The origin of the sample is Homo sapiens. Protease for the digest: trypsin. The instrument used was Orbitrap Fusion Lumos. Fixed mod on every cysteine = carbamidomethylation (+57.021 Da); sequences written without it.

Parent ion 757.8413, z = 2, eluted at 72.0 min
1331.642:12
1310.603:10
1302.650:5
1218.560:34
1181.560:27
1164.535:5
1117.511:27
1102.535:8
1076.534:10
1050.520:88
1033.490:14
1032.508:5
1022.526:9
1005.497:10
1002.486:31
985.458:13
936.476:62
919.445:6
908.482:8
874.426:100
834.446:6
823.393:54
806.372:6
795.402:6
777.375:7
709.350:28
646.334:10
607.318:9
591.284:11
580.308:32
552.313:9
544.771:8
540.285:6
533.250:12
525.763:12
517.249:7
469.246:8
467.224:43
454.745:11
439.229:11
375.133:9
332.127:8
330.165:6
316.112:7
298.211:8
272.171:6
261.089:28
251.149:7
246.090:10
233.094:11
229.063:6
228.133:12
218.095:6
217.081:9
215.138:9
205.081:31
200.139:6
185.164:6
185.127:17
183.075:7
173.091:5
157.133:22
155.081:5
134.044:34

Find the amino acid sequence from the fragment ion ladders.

Precursor neutral mass is 1513.668 Da (m/z 757.8413, charge state 2+).

b series (read from the N-terminus; start 1.007, a proton):
b2 217.081: +216.074 = a gap (could be D + T, or E + S, in either order)
b3 330.165: +113.084 = L/I
b4 467.224: +137.059 = H
b5 580.308: +113.084 = L/I
b6 709.350: +129.042 = E
b7 823.393: +114.043 = N
b8 936.476: +113.083 = L/I
b9 1050.520: +114.044 = N
b10 1181.560: +131.040 = M
b11 1310.603: +129.043 = E
Going from the last b ion to the whole peptide (MH+ minus water): 186.06 = a gap (could be W, or A + D, or E + G, in either order)

These singly charged ions give only part of the sequence: (216.074 Da)LHLENLNME(186.06 Da). Mass does not tell L from I, so L stands for either.

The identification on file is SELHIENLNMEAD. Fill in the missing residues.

216.074 Da is SE, whose residues add up to 216.075.
186.06 Da is AD, whose residues add up to 186.064.
The peptide's calculated mass is 1513.672 Da.

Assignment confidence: almost certain, 99%
Identified fragments:
- 134.044: y1
- 205.081: y2
- 217.081: b2
- 330.165: b3
- 467.224: b4
- 580.308: b5
- 709.350: b6
- 823.393: b7
- 936.476: b8
- 1050.520: b9
- 525.763: b9(2+)
- 1181.560: b10
- 591.284: b10(2+)
- 1310.603: b11
- 316.112: y3-H2O
- 806.372: b7-NH3
- 919.445: b8-NH3
- 1032.508: b9-H2O
- 1033.490: b9-NH3
- 517.249: b9-NH3(2+)
- 1164.535: b10-NH3
- 439.229: a4
- 552.313: a5
- 795.402: a7
- 908.482: a8
- 1022.526: a9
- 200.139: NL-CO internal
- 218.095: NM-CO internal
- 228.133: NL internal
- 233.094: ME-CO internal
- 246.090: NM internal
- 251.149: LH internal
- 261.089: ME internal
- 332.127: MEA internal
- 375.133: NME internal